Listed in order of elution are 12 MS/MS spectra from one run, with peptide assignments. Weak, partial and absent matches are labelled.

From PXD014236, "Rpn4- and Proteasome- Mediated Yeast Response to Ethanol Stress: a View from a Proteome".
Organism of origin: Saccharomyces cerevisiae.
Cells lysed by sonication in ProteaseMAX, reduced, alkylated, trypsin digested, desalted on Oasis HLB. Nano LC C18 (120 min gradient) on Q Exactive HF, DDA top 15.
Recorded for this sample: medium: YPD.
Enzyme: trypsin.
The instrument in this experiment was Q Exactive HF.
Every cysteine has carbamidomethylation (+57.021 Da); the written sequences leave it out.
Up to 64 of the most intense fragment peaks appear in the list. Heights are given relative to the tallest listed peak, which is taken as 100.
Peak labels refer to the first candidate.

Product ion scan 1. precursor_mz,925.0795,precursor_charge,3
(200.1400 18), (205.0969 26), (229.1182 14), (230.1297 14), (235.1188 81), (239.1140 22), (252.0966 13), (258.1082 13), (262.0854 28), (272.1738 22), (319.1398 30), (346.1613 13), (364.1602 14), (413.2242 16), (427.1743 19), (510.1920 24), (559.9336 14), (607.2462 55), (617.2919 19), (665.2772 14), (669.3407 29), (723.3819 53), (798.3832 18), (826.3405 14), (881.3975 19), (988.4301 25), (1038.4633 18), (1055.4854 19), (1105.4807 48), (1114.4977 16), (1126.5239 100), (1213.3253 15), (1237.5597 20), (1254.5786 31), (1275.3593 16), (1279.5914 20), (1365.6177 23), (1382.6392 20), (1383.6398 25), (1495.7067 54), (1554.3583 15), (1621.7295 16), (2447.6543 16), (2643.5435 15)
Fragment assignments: 413.22 y3 +HTR, 669.34 y5 +QQ, 798.38 y6 +E, 1055.49 y8 +QE, 1126.52 y9 +A, 1254.58 y10 +Q, 1382.64 y11 +Q, 205.10 b2 +GF, 319.14 b3 +N, 1038.46 b9, 988.43 b17^2, 1237.56 y10-NH3, 1365.62 y11-NH3, 1105.48 y18-NH3^2, 364.16 int(PHE), 510.19 int(HEQD), 607.25 int(PHEQD), 1383.64 y11 isotope
Peptide matches:
1. GFNLDPHEQDTHQQAQEEQQHTR: probable, 90%
Chemical formula: C114H169N39O43
Bond coverage: 10 of 22
Observed mass: 2772.217 Da

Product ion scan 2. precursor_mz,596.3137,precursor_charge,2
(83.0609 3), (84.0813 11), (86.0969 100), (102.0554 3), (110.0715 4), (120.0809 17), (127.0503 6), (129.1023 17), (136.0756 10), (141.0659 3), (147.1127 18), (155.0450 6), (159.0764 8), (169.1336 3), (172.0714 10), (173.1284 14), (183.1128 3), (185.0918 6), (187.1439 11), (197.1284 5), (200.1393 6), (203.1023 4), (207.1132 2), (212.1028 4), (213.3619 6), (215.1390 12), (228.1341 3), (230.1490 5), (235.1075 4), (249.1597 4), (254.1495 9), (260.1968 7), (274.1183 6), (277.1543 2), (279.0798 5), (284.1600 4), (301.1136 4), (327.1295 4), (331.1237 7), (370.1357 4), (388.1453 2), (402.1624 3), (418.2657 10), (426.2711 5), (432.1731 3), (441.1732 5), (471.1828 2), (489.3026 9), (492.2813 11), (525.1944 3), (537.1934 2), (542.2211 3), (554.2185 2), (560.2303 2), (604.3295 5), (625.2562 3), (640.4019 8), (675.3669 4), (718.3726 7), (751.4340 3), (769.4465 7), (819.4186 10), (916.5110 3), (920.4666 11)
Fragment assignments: 147.11 y1 +K, 260.20 y2 +I, 418.27 y4 +SA, 489.30 y5 +A, 604.33 y6 +D, 718.37 y7 +N, 819.42 y8 +T, 920.47 y9 +T, 159.08 b2 +AS, 129.10 y1-H2O, 141.07 b2-H2O, 254.15 b3-H2O, 185.09 int(TT-H2O), 187.14 int(IT-CO), 197.13 int(IT-H2O), 203.10 int(TT), 215.14 int(IT), 301.11 int(NDA), 331.12 int(TND), 388.15 int(NDAS), 402.16 int(TNDA), 432.17 int(TTND), 84.08 immonium K-NH3, 86.10 immonium L/I
Peptide matches:
1. ASITTNDASAIK: confident, 99%
Chemical formula: C49H86N14O20
Bond coverage: 9 of 11
Observed mass: 1190.613 Da

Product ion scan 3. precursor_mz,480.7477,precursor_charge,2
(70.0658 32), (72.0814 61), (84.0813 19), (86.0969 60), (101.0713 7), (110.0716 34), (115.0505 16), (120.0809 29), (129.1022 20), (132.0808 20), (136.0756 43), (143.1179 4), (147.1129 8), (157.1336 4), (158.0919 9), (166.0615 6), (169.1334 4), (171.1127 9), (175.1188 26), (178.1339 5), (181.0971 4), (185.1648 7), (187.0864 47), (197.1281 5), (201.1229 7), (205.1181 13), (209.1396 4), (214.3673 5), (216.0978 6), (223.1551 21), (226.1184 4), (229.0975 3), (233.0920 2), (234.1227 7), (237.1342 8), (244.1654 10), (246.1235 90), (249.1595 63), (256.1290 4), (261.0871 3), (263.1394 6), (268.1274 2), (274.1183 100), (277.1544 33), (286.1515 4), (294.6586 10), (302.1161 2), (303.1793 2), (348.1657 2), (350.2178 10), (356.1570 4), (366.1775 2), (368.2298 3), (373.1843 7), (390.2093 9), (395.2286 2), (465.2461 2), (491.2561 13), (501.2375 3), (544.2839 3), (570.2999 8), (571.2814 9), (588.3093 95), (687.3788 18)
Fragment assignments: 175.12 y1 +R, 303.18 y2 +Q, 390.21 y3 +S, 491.26 y4 +T, 588.31 y5 +P, 294.66 y5^2, 687.38 y6 +V, 274.12 b2 +SW, 373.18 b3 +V, 571.28 b5 +PT, 158.09 y1-NH3, 286.15 y2-NH3, 570.30 y5-H2O, 246.12 a2, 169.13 int(VP-CO), 197.13 int(VP), 216.10 int(SQ), 70.07 immonium P, 72.08 immonium V, 101.07 immonium Q
Peptide matches:
1. SWVPTSQR: confident, 99%
Chemical formula: C42H65N13O13
Bond coverage: 6 of 7
Observed mass: 959.481 Da

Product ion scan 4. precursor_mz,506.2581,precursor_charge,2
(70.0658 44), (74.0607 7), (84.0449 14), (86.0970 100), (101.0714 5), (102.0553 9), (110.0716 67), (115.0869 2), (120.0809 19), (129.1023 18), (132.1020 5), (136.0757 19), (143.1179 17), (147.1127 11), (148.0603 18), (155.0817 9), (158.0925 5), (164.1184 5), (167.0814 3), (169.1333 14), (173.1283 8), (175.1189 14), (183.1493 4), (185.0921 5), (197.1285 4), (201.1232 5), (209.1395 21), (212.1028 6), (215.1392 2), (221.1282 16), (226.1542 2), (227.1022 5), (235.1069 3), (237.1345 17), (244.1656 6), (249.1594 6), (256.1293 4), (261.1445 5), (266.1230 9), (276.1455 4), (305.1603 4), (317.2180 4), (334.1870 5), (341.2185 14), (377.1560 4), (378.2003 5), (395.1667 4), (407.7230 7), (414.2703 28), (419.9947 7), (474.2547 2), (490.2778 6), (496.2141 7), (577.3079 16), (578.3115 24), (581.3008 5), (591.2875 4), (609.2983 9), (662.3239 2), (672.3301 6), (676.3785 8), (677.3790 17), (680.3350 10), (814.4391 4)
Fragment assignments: 148.06 y1 +E, 261.14 y2 +I, 266.12 b2 +HQ, 395.17 b3 +E, 496.21 b4 +T, 609.30 b5 +L, 680.34 b6 +A, 377.16 b3-H2O, 591.29 b5-H2O, 662.32 b6-H2O, 581.30 a5, 74.06 immonium T, 84.04 immonium E-H2O, 86.10 immonium L/I, 101.07 immonium Q, 102.06 immonium E, 110.07 immonium H
Peptide matches:
1. HQETLAAIE: probable, 90%
Chemical formula: C43H70N12O16
Bond coverage: 7 of 8
Observed mass: 1010.502 Da

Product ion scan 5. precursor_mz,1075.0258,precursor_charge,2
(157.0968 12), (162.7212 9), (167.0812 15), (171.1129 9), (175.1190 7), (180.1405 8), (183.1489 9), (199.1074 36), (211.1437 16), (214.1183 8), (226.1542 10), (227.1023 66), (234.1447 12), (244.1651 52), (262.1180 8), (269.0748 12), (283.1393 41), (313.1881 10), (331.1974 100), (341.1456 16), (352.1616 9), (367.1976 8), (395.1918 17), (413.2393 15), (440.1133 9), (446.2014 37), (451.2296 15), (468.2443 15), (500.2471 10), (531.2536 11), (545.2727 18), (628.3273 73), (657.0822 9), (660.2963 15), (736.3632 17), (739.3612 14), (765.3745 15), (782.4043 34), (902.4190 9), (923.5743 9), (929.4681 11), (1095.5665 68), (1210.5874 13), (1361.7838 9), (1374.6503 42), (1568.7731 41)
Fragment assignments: 234.14 y2 +SK, 331.20 y3 +P, 628.33 y6 +PAE, 1095.57 y10, 1210.59 y11 +D, 227.10 b2 +PE, 395.19 b4 +PA, 313.19 y3-H2O, 739.36 y7-NH3, 199.11 a2, 367.20 a4, 183.15 int(PL-CO), 211.14 int(PL), 214.12 int(NV), 262.12 int(FN), 446.20 int(PSFN), 468.24 int(PLEQ), 500.25 int(PAPSF), 545.27 int(PSFNV), 660.30 int(PSFNVD)
Peptide matches:
1. PEPAPSFNVDPLEQPAEPSK: probable, 90%
Chemical formula: C96H145N23O33
Bond coverage: 7 of 19
Observed mass: 2148.037 Da

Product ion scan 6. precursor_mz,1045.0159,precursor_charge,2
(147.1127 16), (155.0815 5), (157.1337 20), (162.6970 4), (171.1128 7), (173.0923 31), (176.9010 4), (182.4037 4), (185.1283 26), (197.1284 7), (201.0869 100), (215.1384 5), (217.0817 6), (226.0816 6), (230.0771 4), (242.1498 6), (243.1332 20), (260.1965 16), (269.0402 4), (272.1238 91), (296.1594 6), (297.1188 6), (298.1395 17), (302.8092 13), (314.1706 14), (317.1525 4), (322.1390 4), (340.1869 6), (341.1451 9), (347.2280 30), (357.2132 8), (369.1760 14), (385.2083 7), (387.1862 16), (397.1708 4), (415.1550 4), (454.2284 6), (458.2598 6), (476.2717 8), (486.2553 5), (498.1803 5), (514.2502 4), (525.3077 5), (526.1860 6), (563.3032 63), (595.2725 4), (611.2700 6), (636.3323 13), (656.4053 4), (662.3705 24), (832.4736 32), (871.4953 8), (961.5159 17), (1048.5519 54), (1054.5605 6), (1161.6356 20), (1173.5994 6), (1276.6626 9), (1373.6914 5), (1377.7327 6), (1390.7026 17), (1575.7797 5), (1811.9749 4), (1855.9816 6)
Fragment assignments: 147.11 y1 +K, 260.20 y2 +L, 347.23 y3 +S, 476.27 y4 +E, 563.30 y5 +S, 662.37 y6 +V, 832.47 y8 +GL, 961.52 y9 +E, 1048.55 y10 +S, 1161.64 y11 +I, 1276.66 y12 +D, 1390.70 y13 +N, 1575.78 y15 +NA, 201.09 b2 +AE, 272.12 b3 +A, 385.21 b4 +L, 514.25 b5 +E, 458.26 y4-H2O, 611.27 b6-NH3, 173.09 a2, 357.21 a4, 486.26 a5, 157.13 int(AL-CO), 171.11 int(GL), 185.13 int(AL), 215.14 int(LE-CO), 217.08 int(SE), 230.08 int(ND), 243.13 int(LE), 296.16 int(EAL-H2O), 314.17 int(EAL), 387.19 int(ISEG), 415.16 int(NAND)
Peptide matches:
1. AEALENANDISEGLVSESLK: confident, 99%
Chemical formula: C87H145N23O36
Bond coverage: 16 of 19
Observed mass: 2088.017 Da

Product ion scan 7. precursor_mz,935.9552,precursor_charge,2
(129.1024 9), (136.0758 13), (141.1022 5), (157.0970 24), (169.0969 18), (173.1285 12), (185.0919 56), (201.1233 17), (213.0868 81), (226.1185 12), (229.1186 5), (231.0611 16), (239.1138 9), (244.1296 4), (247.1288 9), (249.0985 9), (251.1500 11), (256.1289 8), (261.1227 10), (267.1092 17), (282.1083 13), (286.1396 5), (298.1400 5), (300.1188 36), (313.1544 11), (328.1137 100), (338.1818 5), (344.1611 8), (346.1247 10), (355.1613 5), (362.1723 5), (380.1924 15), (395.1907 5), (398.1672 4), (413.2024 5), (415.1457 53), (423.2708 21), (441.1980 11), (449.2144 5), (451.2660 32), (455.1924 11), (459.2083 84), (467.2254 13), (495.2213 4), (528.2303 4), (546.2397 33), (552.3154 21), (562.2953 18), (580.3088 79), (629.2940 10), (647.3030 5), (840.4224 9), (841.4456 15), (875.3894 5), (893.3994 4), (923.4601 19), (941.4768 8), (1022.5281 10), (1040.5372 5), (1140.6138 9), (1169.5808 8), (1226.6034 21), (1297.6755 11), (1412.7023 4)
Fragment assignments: 247.13 y2 +DL, 459.21 y4 +PD, 546.24 y5 +S, 201.12 b2 +LS, 451.27 b4 +LH, 580.31 b5 +E, 840.42 b7 +PY, 941.48 b8 +T, 1040.54 b9 +V, 1169.58 b10 +E, 1226.60 b11 +G, 1412.70 b13 +VS, 229.12 y2-H2O, 441.20 y4-H2O, 528.23 y5-H2O, 562.30 b5-H2O, 923.46 b8-H2O, 1022.53 b9-H2O, 173.13 a2, 423.27 a4, 552.32 a5, 226.12 int(GVS-H2O), 244.13 int(GVS), 282.11 int(SPD-H2O), 286.14 int(VEG), 300.12 int(SPD), 328.11 int(PDD), 338.18 int(SLH), 344.16 int(PYT-H2O), 362.17 int(PYT), 380.19 int(LHE), 415.15 int(SPDD), 467.23 int(SLHE), 647.30 int(PYTVEG), 136.08 immonium Y
Peptide matches:
1. LSLHEPYTVEGVSPDDL: confident, 99%
Chemical formula: C83H127N19O30
Bond coverage: 11 of 16
Observed mass: 1869.896 Da

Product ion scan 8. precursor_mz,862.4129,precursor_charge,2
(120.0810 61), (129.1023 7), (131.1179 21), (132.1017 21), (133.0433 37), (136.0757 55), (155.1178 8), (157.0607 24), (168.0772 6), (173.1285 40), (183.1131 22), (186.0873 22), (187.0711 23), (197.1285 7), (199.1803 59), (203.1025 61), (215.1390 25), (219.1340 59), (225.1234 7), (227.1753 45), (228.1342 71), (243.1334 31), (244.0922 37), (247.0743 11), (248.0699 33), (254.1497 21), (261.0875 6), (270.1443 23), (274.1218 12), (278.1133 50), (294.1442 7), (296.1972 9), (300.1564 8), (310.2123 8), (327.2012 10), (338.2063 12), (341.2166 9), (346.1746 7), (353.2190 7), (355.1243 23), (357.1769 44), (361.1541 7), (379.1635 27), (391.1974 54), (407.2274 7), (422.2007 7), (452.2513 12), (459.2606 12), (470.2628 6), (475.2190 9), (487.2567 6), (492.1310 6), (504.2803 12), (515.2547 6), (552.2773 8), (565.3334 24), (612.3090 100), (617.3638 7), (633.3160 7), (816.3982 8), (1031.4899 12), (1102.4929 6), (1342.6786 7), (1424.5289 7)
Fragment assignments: 132.10 y1 +L, 219.13 y2 +S, 379.16 y3 +C, 227.18 b2 +LI, 504.28 b4 +YN, 617.36 b5 +L, 361.15 y3-H2O, 487.26 b4-NH3, 199.18 a2, 244.09 int(GGE), 300.16 int(GEL), 357.18 int(NLE), 391.20 int(IYN), 133.04 immonium C(cam), 136.08 immonium Y
Peptide matches:
1. LIYNLEDQGGELCSL: probable, 90%
Chemical formula: C74H118N18O27S
Bond coverage: 6 of 14
Observed mass: 1722.811 Da

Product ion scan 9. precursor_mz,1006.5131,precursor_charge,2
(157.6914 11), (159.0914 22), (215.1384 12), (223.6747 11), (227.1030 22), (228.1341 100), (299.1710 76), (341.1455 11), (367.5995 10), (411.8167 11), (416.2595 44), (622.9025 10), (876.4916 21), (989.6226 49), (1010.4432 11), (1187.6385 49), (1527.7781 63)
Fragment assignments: 416.26 y3 +QIR, 876.49 y7, 1187.64 y10 +PVD, 1527.78 y13 +PEN, 228.13 b2 +VQ, 299.17 b3 +A, 227.10 int(PE), 341.15 int(PEN), 159.09 immonium W
Peptide matches:
1. VQAWPENPVDVFVDQIR: probable, 90%
Chemical formula: C92H138N24O27
Bond coverage: 6 of 16
Observed mass: 2011.012 Da

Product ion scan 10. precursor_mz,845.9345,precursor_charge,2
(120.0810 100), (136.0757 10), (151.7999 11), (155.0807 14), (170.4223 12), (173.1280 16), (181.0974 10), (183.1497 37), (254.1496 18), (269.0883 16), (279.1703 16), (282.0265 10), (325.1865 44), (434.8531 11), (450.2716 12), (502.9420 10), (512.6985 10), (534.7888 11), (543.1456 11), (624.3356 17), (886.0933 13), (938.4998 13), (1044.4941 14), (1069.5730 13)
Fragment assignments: 279.17 y2 +FI, 325.19 b3 +LPN, 624.34 b6 +GLE, 1044.49 b9 +YEQ, 183.15 a2, 120.08 immonium F, 136.08 immonium Y
Peptide matches:
1. LPNGLEYEQPTGLFI: likely, 65%
Observed mass: 1689.854 Da

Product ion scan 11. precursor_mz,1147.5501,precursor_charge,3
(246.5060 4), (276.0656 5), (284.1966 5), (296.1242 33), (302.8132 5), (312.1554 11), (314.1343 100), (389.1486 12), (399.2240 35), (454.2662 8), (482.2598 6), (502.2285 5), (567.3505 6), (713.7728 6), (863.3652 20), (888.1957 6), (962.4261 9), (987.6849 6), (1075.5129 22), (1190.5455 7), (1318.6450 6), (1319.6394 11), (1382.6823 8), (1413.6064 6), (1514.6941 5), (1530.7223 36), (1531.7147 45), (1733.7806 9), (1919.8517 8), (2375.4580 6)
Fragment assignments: 863.37 y7, 962.43 y8 +V, 1075.51 y9 +I, 1190.55 y10 +D, 1318.65 y11 +K, 1530.72 y13 +PD, 314.13 b3 +PTD, 296.12 b3-H2O, 276.07 int(CD), 284.20 int(GLL), 312.16 int(PDV), 389.15 int(LCD), 482.26 int(PDVGL), 502.23 int(LWSD), 1531.71 y13 isotope
Peptide matches:
1. PTDIPDVGLLCDLLWSDPDKDIVGWSENDR: possible, 60%
Observed mass: 3439.628 Da

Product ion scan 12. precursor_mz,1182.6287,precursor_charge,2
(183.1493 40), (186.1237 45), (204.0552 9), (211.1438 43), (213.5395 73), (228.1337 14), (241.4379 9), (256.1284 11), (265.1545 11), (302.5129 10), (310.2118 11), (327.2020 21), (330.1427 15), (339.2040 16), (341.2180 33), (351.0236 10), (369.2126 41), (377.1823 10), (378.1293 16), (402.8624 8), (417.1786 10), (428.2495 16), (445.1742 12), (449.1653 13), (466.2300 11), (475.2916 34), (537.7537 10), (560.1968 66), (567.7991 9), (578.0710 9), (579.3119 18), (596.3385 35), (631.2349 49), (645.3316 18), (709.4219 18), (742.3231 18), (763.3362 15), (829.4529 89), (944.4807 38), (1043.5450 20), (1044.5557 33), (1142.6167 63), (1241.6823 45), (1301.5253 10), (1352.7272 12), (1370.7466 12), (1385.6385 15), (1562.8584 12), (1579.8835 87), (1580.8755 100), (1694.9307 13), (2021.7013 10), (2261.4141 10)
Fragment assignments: 645.33 y6, 829.45 y8 +AI, 944.48 y9 +D, 1043.55 y10 +V, 1142.62 y11 +V, 1241.68 y12 +V, 1579.88 y15 +PIQ, 327.20 b3 +NVL, 428.25 b4 +T, 1352.73 y13-NH3, 1562.86 y15-NH3, 186.12 a2, 256.13 int(TGP), 339.20 int(PIQ), 341.22 int(IQV), 1580.88 y15 isotope
Peptide matches:
1. NVLTDQNPIQVVVDAITNTGPR: probable, 90%
Chemical formula: C101H170N30O35
Bond coverage: 9 of 21
Observed mass: 2363.243 Da